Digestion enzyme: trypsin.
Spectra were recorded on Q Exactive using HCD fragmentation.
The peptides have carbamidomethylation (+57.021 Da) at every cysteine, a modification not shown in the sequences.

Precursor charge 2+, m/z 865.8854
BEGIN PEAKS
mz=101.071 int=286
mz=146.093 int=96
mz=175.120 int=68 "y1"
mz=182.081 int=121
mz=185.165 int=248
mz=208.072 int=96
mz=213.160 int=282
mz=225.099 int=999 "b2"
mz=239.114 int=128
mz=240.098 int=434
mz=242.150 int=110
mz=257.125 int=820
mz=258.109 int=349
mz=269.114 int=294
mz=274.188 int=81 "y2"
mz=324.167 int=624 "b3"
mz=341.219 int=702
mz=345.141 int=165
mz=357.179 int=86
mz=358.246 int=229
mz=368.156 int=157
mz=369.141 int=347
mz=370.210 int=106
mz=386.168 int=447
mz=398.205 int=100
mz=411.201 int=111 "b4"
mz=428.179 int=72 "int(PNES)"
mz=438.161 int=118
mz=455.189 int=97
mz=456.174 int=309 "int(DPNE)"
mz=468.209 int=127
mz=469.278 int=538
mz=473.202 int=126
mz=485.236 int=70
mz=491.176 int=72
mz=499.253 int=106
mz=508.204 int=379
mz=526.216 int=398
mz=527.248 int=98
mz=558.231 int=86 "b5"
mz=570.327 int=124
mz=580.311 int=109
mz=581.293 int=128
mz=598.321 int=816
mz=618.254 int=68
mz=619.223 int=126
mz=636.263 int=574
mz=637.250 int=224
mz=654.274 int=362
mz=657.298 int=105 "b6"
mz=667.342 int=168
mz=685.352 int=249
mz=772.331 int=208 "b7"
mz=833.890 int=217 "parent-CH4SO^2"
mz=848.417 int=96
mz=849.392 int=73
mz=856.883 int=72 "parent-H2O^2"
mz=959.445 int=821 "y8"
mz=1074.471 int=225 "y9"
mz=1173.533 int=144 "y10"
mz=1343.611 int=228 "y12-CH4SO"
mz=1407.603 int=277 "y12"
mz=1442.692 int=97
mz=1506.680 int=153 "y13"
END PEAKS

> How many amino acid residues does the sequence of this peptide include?
15 residues in total.

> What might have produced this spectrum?
SHVSM(+15.99)VDPNESEEVR
P(correct): 0.99
Other possibilities: nothing close

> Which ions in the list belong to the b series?
b2, b3, b4, b5, b6 and b7.

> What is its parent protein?
Calpain small subunit (O42134, Gallus gallus), residues 31 to 45.